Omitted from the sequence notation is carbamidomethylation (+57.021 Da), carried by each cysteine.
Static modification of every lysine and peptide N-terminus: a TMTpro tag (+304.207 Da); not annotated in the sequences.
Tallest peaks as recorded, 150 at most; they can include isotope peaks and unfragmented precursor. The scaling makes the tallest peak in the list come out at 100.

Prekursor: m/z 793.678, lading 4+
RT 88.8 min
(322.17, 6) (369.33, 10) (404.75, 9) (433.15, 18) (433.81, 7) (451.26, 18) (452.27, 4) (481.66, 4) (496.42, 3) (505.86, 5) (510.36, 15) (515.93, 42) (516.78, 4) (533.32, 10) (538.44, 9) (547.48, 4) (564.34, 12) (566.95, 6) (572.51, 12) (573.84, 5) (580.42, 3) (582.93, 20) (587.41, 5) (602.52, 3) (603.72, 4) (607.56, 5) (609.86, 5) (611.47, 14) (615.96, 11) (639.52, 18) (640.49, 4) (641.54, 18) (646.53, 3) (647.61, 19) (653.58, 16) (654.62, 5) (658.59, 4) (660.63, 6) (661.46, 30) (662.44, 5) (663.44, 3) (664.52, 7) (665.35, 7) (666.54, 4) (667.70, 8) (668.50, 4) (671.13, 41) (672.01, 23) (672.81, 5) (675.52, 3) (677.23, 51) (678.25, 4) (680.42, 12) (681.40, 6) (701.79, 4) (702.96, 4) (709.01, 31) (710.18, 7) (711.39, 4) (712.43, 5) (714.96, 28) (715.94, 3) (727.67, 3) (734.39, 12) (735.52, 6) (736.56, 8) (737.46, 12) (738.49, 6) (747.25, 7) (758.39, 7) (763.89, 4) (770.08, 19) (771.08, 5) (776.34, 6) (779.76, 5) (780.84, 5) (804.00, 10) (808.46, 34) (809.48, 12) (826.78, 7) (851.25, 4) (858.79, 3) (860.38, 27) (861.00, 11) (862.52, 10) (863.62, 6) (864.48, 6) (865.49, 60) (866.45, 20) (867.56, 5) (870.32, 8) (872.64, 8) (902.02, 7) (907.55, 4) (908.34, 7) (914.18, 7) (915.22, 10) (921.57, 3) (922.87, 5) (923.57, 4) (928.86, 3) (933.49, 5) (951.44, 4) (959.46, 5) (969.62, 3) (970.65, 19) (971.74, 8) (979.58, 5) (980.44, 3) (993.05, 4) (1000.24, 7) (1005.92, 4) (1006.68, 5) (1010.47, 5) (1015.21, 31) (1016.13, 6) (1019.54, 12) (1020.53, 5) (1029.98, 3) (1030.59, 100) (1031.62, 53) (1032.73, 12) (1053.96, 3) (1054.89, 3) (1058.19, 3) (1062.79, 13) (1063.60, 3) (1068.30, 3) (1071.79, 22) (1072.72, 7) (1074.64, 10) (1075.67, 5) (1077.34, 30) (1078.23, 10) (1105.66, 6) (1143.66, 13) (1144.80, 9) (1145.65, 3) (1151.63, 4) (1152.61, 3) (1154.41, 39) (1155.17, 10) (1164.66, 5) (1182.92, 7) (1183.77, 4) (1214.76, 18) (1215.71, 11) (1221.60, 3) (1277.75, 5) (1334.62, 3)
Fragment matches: y2+ at 322.17, y3+ at 451.26, y3+ iso1 at 452.27, y9++ at 515.93, b4+ at 533.32, y4+ at 564.34, y10++ at 572.51, y5+ at 677.23, y5+ iso1 at 678.25, b5+ at 680.42, b5+ iso1 at 681.40, y13++ at 714.96, y6+ at 734.39, y6+ iso1 at 735.52, b15++ at 736.56, b6+ at 737.46, b6+ iso1 at 738.49, b7+ or b17++ at 808.46, y7+ at 862.52, y7+ iso1 at 863.62, b8+ at 865.49, b8+ iso1 at 866.45, b18++ at 872.64, y17++ at 915.22, y8+ at 933.49, b20-H2O++ at 970.65, b21++ at 1015.21, b10+ at 1019.54, b10+ iso1 at 1020.53, y9+ at 1030.59, y9+ iso1 at 1031.62, b22-H2O++ at 1062.79, b22++ at 1071.79, y21++ at 1077.34, y22++ at 1105.66, y10+ at 1143.66, y10+ iso1 at 1144.80, y23++ at 1154.41, y11+ at 1214.76, y11+ iso1 at 1215.71
Best candidate: GGGGFGAGPGPGGLQSGQTIALPAQGLIEFR (secure)
Modifications: only the fixed ones
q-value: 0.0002
Source protein: Transcriptional regulator protein Pur-beta (PURB, Q96QR8)
Neutral mass: 3170.683 Da
Residues the ladder does not order: G1-G4, A7-G8, P11-L14, S16-Q18, T19-I20, F30-R31

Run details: Species of origin: Homo sapiens. Sample conditions: material: retina (macular punch inferior to fovea); mixed in multiplex: post-mortem interval 12 h and 18 h, 7 donors; fraction: high pH fraction 29% acetonitrile. The digestion used trypsin. Fragment spectra were generated by CID and measured on Orbitrap Eclipse. Fragments were measured at unit resolution, so match them within 0.5 m/z.